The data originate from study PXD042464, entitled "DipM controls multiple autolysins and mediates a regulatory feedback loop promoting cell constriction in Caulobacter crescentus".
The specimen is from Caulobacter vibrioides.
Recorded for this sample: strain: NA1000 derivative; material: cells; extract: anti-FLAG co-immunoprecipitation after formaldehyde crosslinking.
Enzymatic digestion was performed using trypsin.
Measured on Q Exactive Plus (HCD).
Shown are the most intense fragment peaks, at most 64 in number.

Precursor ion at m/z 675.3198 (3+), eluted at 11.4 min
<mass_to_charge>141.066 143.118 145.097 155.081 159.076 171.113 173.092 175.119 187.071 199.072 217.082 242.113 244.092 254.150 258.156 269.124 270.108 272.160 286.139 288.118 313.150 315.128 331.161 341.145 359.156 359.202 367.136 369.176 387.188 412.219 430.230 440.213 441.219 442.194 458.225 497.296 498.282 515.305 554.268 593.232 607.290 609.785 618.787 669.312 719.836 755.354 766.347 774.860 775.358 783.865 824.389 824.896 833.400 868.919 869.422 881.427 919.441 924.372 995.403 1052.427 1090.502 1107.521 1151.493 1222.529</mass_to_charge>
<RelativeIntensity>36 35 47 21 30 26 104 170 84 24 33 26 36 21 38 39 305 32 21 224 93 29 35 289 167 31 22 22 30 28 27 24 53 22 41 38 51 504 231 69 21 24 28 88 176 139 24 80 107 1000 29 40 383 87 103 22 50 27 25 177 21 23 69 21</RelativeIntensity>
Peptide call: ADTAVGATTEPEHGGDPSRR
Estimated confidence: high
Modifications: none
Monoisotopic mass: 2022.9355 Da
Explained intensity: 86%
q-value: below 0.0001
Source protein: Ubiquinol-cytochrome c reductase iron-sulfur subunit (CCNA_00505, A0A0H3C5K1)
Residues: 2-21
Taxon: Caulobacter vibrioides
Precursor neutral mass: 2022.938 Da
Peak assignments:
175.119	y1 +R
515.305	y4 +PSR
258.156	y4^2+
881.427	y8
441.219	y8^2+
1107.521	y10 +PE
554.268	y10^2+
618.787	y11^2+ +E
719.836	y13^2+ +TT
755.354	y14^2+ +A
783.865	y15^2+ +G
833.400	y16^2+ +V
868.919	y17^2+ +A
919.441	y18^2+ +T
187.071	b2 +AD
288.118	b3 +T
359.156	b4 +A
458.225	b5 +V
497.296	y4-H2O
498.282	y4-NH3
1090.502	y10-NH3
609.785	y11-H2O^2+
774.860	y15-H2O^2+
775.358	y15-NH3^2+
824.389	y16-H2O^2+
270.108	b3-H2O
341.145	b4-H2O
440.213	b5-H2O
159.076	a2
331.161	a4
430.230	a5
143.118	int AV-CO
145.097	int TA-CO
155.081	int TA-H2O
171.113	int AV
173.092	int TA
199.072	int DT-H2O
217.082	int DT
254.150	int TAV-H2O
272.160	int TAV
367.136	int HGGD
387.188	int DTAV
593.232	int PEHGGD
824.896	y16-H2O^2+ isotope
869.422	y17^2+ isotope